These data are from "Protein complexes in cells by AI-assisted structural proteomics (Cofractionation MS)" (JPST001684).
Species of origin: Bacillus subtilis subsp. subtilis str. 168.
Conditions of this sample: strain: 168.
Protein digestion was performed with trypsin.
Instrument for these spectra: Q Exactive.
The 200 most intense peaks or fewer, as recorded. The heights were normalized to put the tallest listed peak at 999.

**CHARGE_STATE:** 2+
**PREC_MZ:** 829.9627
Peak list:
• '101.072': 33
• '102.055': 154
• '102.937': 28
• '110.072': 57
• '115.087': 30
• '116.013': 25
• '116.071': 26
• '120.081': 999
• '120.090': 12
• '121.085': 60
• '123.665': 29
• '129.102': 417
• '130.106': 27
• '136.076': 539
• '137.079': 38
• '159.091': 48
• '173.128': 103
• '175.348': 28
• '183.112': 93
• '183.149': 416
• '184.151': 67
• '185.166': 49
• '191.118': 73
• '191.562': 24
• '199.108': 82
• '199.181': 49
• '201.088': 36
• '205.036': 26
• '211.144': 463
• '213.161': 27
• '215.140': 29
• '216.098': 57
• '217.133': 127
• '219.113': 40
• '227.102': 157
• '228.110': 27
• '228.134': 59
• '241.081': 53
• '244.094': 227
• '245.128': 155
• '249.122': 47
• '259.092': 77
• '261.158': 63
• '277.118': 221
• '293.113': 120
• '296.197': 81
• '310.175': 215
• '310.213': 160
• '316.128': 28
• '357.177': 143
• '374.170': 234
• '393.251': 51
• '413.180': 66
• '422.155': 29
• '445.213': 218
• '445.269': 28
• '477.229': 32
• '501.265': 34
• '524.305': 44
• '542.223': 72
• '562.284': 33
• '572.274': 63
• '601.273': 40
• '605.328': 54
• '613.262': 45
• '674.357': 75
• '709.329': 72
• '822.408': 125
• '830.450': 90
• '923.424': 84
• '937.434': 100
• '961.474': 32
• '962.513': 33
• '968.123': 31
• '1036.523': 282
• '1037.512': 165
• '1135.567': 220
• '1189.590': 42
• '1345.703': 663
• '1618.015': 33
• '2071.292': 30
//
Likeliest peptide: ISIPLVVDIHFDYK - 99%
Modified residues: none
Matched intensity: 59%
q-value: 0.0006
Source protein: 4-hydroxy-3-methylbut-2-en-1-yl diphosphate synthase (flavodoxin) (ispG, P54482)
Protein positions: 79-92
Organism: Bacillus subtilis
Order not shown by the fragments: I1-I3, P4-L5, F11-D12, Y13-K14
Peak labels: 110.072 -> Imm-H; 120.081 -> Imm-F; 121.085 -> Imm-F isotope; 129.102 -> y1-H2O; 130.106 -> y1-H2O isotope; 136.076 -> Imm-Y; 137.079 -> Imm-Y isotope; 173.128 -> a2; 183.112 -> b2-H2O; 183.149 -> int(IP-CO); 184.151 -> int(IP-CO) isotope; 185.166 -> int(LV-CO); 211.144 -> int(IP); 213.161 -> int(LV); 296.197 -> b3-H2O; 310.175 -> y2; 310.213 -> int(PLV); 393.251 -> b4-H2O; 524.305 -> int(PLVVD); 572.274 -> y4; 709.329 -> y5; 822.408 -> y6; 937.434 -> y7; 1036.523 -> y8; 1135.567 -> y9; 1345.703 -> y11